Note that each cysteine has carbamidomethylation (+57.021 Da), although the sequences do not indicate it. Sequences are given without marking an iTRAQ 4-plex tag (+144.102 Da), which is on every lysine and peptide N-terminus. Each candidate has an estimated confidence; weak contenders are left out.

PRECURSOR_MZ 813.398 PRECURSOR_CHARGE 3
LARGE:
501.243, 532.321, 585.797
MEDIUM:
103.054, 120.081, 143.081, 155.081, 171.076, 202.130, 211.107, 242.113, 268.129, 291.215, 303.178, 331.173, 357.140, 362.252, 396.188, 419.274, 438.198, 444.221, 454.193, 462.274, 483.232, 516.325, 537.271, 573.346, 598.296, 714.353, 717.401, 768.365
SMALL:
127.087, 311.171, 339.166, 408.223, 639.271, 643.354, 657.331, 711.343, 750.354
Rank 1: GEP(ox)GPP(ox)GPAGFAGPP(ox)GADGQP(ox)GAK (0.75)
Observed mass: 2437.172 Da
Peak assignments:
532.321,y4
585.797,y11 2+
501.243,b4
768.365,b7
717.401,y6
291.215,y1
171.076,internal P(ox)G
454.193,internal PP(ox)GAD
331.173,b2
120.081,imm. F
598.296,b5
419.274,y3
483.232,b4-H2O
303.178,a2
143.081,internal P(ox)G-CO
362.252,y2
714.353,y14-H2O 2+
396.188,internal P(ox)GPAG
268.129,internal P(ox)GP
537.271,y10 2+
155.081,internal GP
357.140,internal P(ox)GAD
211.107,internal PP(ox)
202.130,b1
444.221,b3
242.113,internal QP(ox)
438.198,internal P(ox)GPP(ox)G
339.166,internal P(ox)GPA
127.087,internal GP-CO
643.354,y5-NH3
711.343,b6
750.354,b7-H2O

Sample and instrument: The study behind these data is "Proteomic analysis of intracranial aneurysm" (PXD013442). The sample comes from Homo sapiens. Conditions of this sample: material: brain vessel tissue; groups in itraq mix: control and three intracranial aneurysm subgroups (pooled). Protein digestion was performed with trypsin. Peptides were fragmented with HCD and the spectra were recorded on LTQ Orbitrap.